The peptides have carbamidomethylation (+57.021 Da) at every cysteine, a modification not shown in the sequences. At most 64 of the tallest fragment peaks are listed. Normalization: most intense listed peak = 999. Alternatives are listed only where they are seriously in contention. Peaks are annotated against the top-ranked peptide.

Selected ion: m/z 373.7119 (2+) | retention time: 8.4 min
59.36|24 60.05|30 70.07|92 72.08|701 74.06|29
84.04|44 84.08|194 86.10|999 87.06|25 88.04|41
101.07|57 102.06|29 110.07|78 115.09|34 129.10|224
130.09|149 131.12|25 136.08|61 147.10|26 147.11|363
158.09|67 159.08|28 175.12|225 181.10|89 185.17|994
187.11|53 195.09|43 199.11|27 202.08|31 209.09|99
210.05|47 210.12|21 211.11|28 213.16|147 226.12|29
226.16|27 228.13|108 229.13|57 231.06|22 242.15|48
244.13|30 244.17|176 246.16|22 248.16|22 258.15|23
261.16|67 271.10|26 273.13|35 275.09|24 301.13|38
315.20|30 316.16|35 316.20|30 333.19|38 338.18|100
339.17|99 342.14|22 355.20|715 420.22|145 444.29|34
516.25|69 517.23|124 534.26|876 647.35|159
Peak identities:
m/z 175.12: y1 +R
m/z 246.16: y2 +A
m/z 333.19: y3 +S
m/z 420.22: y4 +S
m/z 534.26: y5 +N
m/z 647.35: y6 +I
m/z 213.16: b2 +VI
m/z 158.09: y1-NH3
m/z 229.13: y2-NH3
m/z 316.16: y3-NH3
m/z 516.25: y5-H2O
m/z 517.23: y5-NH3
m/z 185.17: a2
m/z 159.08: internal SA
m/z 202.08: internal NS
m/z 228.13: internal IN
m/z 60.05: imm. S
m/z 72.08: imm. V
m/z 86.10: imm. L/I
m/z 87.06: imm. N
Proposed peptide: VINSSAR
ID confidence: 99%
Modified residues: none | Elemental formula: C30H55N11O11 | Share of listed intensity explained: 58% | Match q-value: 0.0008 | Neutral mass: 745.409 Da | Residues the ladder does not order: none

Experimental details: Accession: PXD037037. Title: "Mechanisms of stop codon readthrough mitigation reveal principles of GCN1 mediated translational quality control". The study covers Caenorhabditis elegans and Homo sapiens. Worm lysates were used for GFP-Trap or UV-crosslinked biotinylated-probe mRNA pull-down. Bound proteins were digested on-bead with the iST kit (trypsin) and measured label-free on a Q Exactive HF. The protease used was trypsin. Fragmentation by HCD; spectra measured on Q Exactive HF.